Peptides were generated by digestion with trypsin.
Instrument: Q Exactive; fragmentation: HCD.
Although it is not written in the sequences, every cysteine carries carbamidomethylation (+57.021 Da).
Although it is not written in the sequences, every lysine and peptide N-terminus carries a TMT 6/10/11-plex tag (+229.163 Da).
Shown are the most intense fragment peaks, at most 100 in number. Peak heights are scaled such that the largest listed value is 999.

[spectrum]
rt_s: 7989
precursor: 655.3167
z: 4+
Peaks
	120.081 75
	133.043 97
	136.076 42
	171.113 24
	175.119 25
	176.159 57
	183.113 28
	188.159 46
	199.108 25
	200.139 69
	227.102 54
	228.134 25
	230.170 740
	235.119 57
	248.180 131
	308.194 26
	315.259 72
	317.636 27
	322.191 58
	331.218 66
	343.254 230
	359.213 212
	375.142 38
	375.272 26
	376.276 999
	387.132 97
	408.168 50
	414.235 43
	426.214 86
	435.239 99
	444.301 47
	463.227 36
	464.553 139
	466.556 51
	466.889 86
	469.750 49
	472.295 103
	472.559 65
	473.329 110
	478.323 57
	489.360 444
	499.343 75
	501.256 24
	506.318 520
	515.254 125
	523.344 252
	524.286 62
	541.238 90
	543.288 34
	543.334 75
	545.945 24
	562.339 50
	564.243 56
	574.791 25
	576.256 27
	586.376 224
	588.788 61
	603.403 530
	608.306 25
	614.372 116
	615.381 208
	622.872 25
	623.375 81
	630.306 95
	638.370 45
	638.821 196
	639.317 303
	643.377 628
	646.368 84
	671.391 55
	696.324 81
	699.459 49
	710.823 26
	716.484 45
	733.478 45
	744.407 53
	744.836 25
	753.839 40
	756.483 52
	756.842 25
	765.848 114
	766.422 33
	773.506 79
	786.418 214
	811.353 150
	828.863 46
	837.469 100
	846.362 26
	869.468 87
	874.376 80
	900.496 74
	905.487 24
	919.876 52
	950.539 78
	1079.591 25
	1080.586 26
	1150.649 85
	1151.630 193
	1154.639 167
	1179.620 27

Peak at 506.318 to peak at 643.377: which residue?
Delta = 137.059; match: histidine (H) (residue mass 137.059).

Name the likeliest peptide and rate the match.
LYHPECFM(ox)CSDCGLNLK
Confidence: 90%

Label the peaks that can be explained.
[(376.276, "y1"), (489.360, "y2"), (603.403, "y3"), (716.484, "y4"), (773.506, "y5"), (343.254, "b1"), (506.318, "b2"), (643.377, "b3"), (322.191, "b3++"), (869.468, "b5"), (435.239, "b5++"), (515.254, "b6++"), (588.788, "b7++"), (586.376, "y3-NH3"), (699.459, "y4-NH3"), (756.483, "y5-NH3"), (639.317, "y9-H2O++"), (315.259, "a1"), (478.323, "a2"), (615.381, "a3"), (171.113, "internal-GL"), (199.108, "internal-PE-CO"), (200.139, "internal-LN-CO"), (227.102, "internal-PE"), (228.134, "internal-LN"), (235.119, "internal-HP"), (387.132, "internal-PEC"), (120.081, "imm(F)"), (133.043, "imm(C(cam))"), (136.076, "imm(Y)"), (230.170, "whole tag")]
Probably co-isolated: EIAQDFK [z=2] - b2 472.295, y2 523.344, b3 543.334, y3 638.370, b4 671.391, b5 786.418, y5 837.469